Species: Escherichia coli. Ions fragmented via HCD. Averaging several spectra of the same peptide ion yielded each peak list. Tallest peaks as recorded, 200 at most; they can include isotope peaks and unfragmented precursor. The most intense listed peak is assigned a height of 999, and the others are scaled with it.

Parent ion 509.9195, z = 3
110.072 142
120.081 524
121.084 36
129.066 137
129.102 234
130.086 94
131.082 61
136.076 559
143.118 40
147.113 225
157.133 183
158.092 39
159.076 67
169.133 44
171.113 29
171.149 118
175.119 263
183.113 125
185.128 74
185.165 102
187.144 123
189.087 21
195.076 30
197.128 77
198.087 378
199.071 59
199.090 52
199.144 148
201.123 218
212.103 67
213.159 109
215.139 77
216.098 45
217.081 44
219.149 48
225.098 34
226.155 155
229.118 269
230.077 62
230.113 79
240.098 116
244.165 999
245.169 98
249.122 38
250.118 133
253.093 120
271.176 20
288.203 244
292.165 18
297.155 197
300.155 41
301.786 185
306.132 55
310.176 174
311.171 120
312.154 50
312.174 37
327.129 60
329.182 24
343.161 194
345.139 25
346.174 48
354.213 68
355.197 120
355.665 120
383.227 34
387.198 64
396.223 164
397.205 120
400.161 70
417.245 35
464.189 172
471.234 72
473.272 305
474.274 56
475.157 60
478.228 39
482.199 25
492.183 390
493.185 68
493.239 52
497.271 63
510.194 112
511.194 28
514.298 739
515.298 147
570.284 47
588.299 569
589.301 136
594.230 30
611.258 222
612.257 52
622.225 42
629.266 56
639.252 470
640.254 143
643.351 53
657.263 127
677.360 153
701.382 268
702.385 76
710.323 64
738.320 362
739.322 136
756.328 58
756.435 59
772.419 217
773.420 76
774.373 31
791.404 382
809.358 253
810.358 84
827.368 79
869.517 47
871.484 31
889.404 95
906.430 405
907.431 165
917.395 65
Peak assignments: y1 +K at 147.113 | y2 +P at 244.165 | y4 +TQ at 473.272 | y5 +D at 588.299 | y6 +L at 701.382 | y7 +A at 772.419 | y8 +V at 871.484 | b5 at 657.263 | b6 +V at 756.328 | b7 +A at 827.368 | y1-H2O at 129.102 | y1-NH3 at 130.086 | y2-H2O at 226.155 | y3-H2O at 354.213 | y3-NH3 at 355.197 | y5-H2O at 570.284 | b2-H2O at 240.098 | b4-H2O at 492.183 | b5-H2O at 639.252 | b6-H2O at 738.320 | b7-H2O at 809.358 | a2 at 230.113 | a3 at 345.139 | a5 at 629.266 | int. ALD at 300.155 | int. DHF at 400.161 | immonium H at 110.072 | immonium F at 120.081 | immonium F isotope at 121.084 | y2 isotope at 245.169 | y4 isotope at 474.274 | b4-H2O isotope at 493.185 | y5 isotope at 589.301 | b5-H2O isotope at 640.254 | y6 isotope at 702.385 | b6-H2O isotope at 739.322 | y7 isotope at 773.420 | b7-H2O isotope at 810.358
Peptide call: EQDHFVALDTQPK [0.99]
Modifications: none; Chemical formula: C67H102N18O23; Explained intensity: 43%